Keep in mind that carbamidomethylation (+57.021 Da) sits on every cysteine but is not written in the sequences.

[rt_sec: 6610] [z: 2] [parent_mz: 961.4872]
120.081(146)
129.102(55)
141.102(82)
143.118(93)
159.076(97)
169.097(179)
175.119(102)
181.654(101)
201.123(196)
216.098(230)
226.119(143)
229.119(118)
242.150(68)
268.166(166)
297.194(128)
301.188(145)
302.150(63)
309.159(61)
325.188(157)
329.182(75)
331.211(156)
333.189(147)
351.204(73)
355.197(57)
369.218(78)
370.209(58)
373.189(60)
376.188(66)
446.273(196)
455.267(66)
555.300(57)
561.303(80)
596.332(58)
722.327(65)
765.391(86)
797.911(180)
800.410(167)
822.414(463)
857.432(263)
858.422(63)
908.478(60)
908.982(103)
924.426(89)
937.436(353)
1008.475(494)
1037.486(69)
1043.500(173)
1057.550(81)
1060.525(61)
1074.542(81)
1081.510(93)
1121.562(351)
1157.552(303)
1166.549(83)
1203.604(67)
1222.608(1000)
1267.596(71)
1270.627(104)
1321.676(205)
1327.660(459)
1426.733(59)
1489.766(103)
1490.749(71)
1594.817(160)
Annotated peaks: 175.12: y1 +R | 333.19: y3 +SA | 446.27: y4 +I | 561.30: y5 +D | 765.39: y7 +GF | 822.41: y8 +G | 937.44: y9 +D | 1008.48: y10 +A | 1121.56: y11 +L | 1222.61: y12 +T | 1321.68: y13 +V | 1489.77: y15 +PA | 229.12: b2 +DL | 376.19: b3 +F | 201.12: a2 | 141.10: int. PA-CO | 159.08: int. SA | 169.10: int. PA | 226.12: int. GPA | 268.17: int. PAV | 302.15: int. FGP | 325.19: int. GPAV | 373.19: int. FGPA | 120.08: immonium F
Hits:
#1 DLFGPAVTLADGGFDISAR - 0.99
PTMs: none | Elemental formula: C86H132N22O28 | Mass error: +0.9 ppm | Cleavages seen: 14 of 18 | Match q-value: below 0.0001 | Source protein: Probable gamma-glutamyltranspeptidase GgtB (Gamma-glutamyltransferase) (Glutamyl transpeptidase) (ggtB, P71750) | Position in protein: 203-221 | Taxon: Mycobacterium tuberculosis | Measured neutral mass: 1920.960 Da

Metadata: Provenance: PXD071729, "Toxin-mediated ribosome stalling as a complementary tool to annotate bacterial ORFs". The sample was sourced from Mycobacterium tuberculosis H37Rv. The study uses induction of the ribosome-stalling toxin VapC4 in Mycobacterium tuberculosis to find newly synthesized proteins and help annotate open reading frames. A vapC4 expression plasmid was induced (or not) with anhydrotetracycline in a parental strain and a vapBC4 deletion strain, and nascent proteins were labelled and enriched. Digestion of the proteins employed trypsin. Source instrument: Orbitrap Eclipse.